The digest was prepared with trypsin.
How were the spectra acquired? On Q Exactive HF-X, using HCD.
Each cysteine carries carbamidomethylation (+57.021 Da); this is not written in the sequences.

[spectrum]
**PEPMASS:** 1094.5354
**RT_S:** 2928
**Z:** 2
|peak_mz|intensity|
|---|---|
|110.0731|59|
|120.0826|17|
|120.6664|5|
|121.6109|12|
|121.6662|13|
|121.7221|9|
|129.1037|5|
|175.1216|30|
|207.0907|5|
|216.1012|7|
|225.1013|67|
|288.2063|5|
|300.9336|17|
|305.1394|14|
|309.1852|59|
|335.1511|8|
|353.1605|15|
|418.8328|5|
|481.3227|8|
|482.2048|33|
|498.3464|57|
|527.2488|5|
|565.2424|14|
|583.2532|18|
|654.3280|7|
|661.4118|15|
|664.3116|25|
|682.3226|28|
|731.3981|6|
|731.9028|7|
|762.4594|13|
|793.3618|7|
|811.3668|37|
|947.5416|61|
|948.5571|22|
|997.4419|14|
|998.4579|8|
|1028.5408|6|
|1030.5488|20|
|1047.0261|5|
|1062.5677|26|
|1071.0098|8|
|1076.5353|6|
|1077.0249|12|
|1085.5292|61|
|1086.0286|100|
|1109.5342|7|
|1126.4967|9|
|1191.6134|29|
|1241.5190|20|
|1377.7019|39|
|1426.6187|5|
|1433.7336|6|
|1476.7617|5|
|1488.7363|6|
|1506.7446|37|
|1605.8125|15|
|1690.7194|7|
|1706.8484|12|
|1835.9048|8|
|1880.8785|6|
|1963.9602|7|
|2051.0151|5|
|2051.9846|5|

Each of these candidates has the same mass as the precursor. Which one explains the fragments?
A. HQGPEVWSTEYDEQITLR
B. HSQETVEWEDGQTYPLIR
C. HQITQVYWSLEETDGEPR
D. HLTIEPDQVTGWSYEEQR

B.

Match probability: 99%
Marked peaks: 175.1216 = y1 | 288.2063 = y2 | 498.3464 = y4 | 661.4118 = y5 | 762.4594 = y6 | 947.5416 = y8 | 1062.5677 = y9 | 1191.6134 = y10 | 1377.7019 = y11 | 1506.7446 = y12 | 1605.8125 = y13 | 1706.8484 = y14 | 1835.9048 = y15 | 1963.9602 = y16 | 2051.0151 = y17 | 225.1013 = b2 | 353.1605 = b3 | 482.2048 = b4 | 583.2532 = b5 | 682.3226 = b6 | 811.3668 = b7 | 997.4419 = b8 | 1126.4967 = b9 | 1241.5190 = b10 | 1690.7194 = b14 | 481.3227 = y4-NH3 | 1488.7363 = y12-H2O | 207.0907 = b2-H2O | 335.1511 = b3-H2O | 565.2424 = b5-H2O | 664.3116 = b6-H2O | 793.3618 = b7-H2O | 654.3280 = a6 | 1085.5292 = p-H2O 2+ | 1086.0286 = p-NH3 2+ | 216.1012 = int. SQ | 110.0731 = Imm-H